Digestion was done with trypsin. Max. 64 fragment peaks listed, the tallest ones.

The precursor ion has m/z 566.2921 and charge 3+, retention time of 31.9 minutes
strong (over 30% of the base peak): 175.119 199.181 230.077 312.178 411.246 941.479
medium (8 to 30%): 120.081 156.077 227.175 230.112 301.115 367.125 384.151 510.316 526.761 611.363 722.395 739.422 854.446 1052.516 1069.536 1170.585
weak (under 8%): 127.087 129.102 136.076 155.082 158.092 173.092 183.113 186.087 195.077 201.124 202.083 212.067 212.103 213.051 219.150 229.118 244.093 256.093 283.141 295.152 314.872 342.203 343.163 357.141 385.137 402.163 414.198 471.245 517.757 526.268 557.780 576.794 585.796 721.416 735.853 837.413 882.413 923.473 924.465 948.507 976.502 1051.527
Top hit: IIDNATQSDQTVVHR
Confidence: 0.99
Other contenders: -
Modified residues: none
Chemical formula: C70H117N23O26
Theoretical neutral mass: 1695.8540 Da
Explained intensity: 84%
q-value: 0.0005
Protein match: BRO1 domain-containing protein (PTSG_00583, F2TWW3)
Measured neutral mass: 1695.854 Da
Peak identities:
m/z 175.119: y1
m/z 312.178: y2
m/z 411.246: y3
m/z 510.316: y4
m/z 611.363: y5
m/z 739.422: y6
m/z 854.446: y7
m/z 941.479: y8
m/z 471.245: y8^2
m/z 1069.536: y9
m/z 1170.585: y10
m/z 585.796: y10^2
m/z 735.853: y13^2
m/z 227.175: b2
m/z 342.203: b3
m/z 158.092: y1-NH3
m/z 295.152: y2-NH3
m/z 721.416: y6-H2O
m/z 722.395: y6-NH3
m/z 837.413: y7-NH3
m/z 923.473: y8-H2O
m/z 1051.527: y9-H2O
m/z 1052.516: y9-NH3
m/z 526.268: y9-H2O^2
m/z 526.761: y9-NH3^2
m/z 576.794: y10-H2O^2
m/z 199.181: a2
m/z 155.082: internal AT-H2O
m/z 173.092: internal AT
m/z 183.113: internal TV-H2O
m/z 186.087: internal NA
m/z 201.124: internal TV
m/z 202.083: internal DN-CO
m/z 212.103: internal TQ-H2O
m/z 229.118: internal ID
m/z 230.077: internal DN
m/z 230.112: internal TQ
m/z 244.093: internal DQ
m/z 301.115: internal DNA
m/z 343.163: internal IDN
m/z 402.163: internal DNAT
m/z 414.198: internal IDNA